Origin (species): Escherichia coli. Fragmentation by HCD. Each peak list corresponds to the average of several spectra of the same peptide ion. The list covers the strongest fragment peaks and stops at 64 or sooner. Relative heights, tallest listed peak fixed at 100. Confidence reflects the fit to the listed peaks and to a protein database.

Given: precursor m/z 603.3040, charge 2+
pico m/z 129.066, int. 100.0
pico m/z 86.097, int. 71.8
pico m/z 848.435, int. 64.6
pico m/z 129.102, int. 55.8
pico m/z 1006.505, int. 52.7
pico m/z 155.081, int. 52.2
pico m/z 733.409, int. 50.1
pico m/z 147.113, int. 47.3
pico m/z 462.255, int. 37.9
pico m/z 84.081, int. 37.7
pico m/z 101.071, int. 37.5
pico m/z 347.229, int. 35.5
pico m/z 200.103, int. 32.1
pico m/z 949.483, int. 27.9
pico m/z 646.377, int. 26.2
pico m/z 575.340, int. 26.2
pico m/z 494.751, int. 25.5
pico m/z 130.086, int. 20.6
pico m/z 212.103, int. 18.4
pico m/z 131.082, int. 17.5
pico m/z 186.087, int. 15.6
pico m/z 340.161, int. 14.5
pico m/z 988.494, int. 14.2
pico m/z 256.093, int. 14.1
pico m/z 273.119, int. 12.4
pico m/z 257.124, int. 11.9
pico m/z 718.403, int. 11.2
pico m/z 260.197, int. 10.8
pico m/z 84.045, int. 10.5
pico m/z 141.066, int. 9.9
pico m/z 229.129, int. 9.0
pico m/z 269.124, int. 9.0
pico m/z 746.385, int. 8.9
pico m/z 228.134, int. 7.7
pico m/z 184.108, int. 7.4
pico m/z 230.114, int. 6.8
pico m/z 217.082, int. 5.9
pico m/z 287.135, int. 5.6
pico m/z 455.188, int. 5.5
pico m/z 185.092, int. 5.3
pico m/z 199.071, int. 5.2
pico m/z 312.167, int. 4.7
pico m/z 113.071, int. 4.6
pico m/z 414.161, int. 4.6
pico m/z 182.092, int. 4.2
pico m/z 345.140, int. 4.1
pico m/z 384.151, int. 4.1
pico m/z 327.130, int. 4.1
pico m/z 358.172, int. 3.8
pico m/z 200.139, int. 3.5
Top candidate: AGAGTDSAIDSLK
Certainty: 99%
PTMs: none; Order not shown by the fragments: A1-G2
Fragment matches:
  147.113 y1 +K
  260.197 y2 +L
  347.229 y3 +S
  462.255 y4 +D
  575.340 y5 +I
  646.377 y6 +A
  733.409 y7 +S
  848.435 y8 +D
  949.483 y9 +T
  1006.505 y10 +G
  129.066 b2 +AG
  200.103 b3 +A
  257.124 b4 +G
  358.172 b5 +T
  129.102 y1-H2O
  130.086 y1-NH3
  988.494 y10-H2O
  494.751 y10-H2O^2
  182.092 b3-H2O
  340.161 b5-H2O
  455.188 b6-H2O
  101.071 a2
  229.129 a4
  186.087 int(GAG)
  199.071 int(TD-H2O)
  212.103 int(AGT-H2O)
  217.082 int(TD)
  230.114 int(AGT)
  287.135 int(GAGT)
  345.140 int(AGTD)
  84.081 imm K-NH3
  86.097 imm L/I